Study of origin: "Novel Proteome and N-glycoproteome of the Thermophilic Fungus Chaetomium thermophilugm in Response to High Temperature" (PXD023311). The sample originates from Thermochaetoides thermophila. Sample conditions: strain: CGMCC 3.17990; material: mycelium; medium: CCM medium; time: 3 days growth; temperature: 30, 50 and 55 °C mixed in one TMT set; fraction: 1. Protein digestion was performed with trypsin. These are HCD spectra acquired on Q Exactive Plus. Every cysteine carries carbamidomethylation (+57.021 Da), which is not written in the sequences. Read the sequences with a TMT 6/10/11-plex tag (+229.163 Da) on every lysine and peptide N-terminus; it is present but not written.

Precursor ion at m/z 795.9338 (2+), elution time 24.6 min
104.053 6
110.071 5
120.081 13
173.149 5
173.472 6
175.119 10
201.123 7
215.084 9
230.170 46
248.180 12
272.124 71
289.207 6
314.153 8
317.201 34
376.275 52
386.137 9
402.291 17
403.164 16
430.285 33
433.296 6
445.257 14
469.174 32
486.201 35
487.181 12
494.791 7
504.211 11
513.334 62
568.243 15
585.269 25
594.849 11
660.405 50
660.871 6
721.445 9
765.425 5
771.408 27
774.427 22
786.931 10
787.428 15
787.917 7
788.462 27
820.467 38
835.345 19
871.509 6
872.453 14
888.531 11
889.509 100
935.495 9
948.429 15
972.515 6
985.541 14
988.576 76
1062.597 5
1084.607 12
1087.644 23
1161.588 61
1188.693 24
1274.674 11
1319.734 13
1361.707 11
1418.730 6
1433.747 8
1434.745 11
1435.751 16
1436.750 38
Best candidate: SLPEDTIVFNAR (99%)
Modified residues: only the fixed ones; Precursor error: -5.4 ppm; Bonds covered: 8 of 11; Protein's organism: Chaetomium thermophilum; Measured neutral mass: 1589.853 Da
Peak labels:
104.053 6 ?
110.071 5 ?
120.081 13 imm. F
173.149 5 ?
173.472 6 ?
175.119 10 y1
201.123 7 ?
215.084 9 ?
230.170 46 whole tag
248.180 12 ?
272.124 71 ?
289.207 6 a1
314.153 8 ?
317.201 34 b1
376.275 52 ?
386.137 9 ?
402.291 17 a2
403.164 16 ?
430.285 33 b2
433.296 6 ?
445.257 14 ?
469.174 32 ?
486.201 35 ?
487.181 12 ?
494.791 7 ?
504.211 11 ?
513.334 62 ?
568.243 15 ?
585.269 25 ?
594.849 11 ?
660.405 50 ?
660.871 6 ?
721.445 9 ?
765.425 5 ?
771.408 27 b5
774.427 22 ?
786.931 10 p-H2O^2
787.428 15 p-NH3^2
787.917 7 ?
788.462 27 ?
820.467 38 y7
835.345 19 ?
871.509 6 ?
872.453 14 b6
888.531 11 ?
889.509 100 ?
935.495 9 y8
948.429 15 ?
972.515 6 ?
985.541 14 b7
988.576 76 ?
1062.597 5 ?
1084.607 12 b8
1087.644 23 ?
1161.588 61 y10
1188.693 24 ?
1274.674 11 y11
1319.734 13 ?
1361.707 11 ?
1418.730 6 ?
1433.747 8 ?
1434.745 11 ?
1435.751 16 ?
1436.750 38 ?